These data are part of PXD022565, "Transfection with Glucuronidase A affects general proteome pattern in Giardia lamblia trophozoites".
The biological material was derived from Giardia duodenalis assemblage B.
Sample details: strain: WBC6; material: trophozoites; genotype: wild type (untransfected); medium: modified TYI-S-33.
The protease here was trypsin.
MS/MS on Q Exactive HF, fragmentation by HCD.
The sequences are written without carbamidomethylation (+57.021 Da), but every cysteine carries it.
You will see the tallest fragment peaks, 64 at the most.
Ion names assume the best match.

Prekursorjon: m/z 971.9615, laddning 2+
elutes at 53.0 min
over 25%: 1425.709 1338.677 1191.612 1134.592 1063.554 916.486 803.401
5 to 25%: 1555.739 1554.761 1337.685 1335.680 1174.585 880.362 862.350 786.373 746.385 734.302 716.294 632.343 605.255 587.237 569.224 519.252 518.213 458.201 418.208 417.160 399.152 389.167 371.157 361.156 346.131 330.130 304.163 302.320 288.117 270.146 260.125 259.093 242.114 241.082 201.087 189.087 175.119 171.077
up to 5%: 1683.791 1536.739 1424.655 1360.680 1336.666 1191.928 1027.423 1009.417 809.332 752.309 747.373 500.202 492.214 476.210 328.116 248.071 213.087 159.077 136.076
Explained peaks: 159.077 int. SA | 171.077 b2-H2O | 175.119 y1 | 189.087 b2 | 201.087 int. AE | 241.082 int. EE-H2O | 242.114 b3-H2O | 259.093 int. EE | 260.125 b3 | 288.117 int. SAE | 304.163 y2 | 330.130 int. AEE | 371.157 b4-H2O | 389.167 b4 | 417.160 int. SAEE | 418.208 y3 | 500.202 b5-H2O | 518.213 b5 | 519.252 y4 | 587.237 b6-H2O | 632.343 y5 | 734.302 b7-H2O | 746.385 y6 | 752.309 b7 | 786.373 y7-NH3 | 803.401 y7 | 809.332 b8 | 862.350 b9-H2O | 880.362 b9 | 916.486 y8 | 1009.417 b10-H2O | 1027.423 b10 | 1063.554 y9 | 1134.592 y10 | 1174.585 y11-NH3 | 1191.612 y11 | 1338.677 y12 | 1424.655 b14 | 1425.709 y13 | 1536.739 y14-H2O | 1554.761 y14 | 1683.791 y15
Putative peptide: TSAEESFGAFIGNLTNER
Estimated probability: 0.99
Competing matches: none close
Mods: none | Molecular formula: C83H127N23O31 | Mass error: +0.8 ppm | Bonds covered: 16 of 17 | Neutral mass: 1941.908 Da | Order not fixed by the main ion series: T1-S2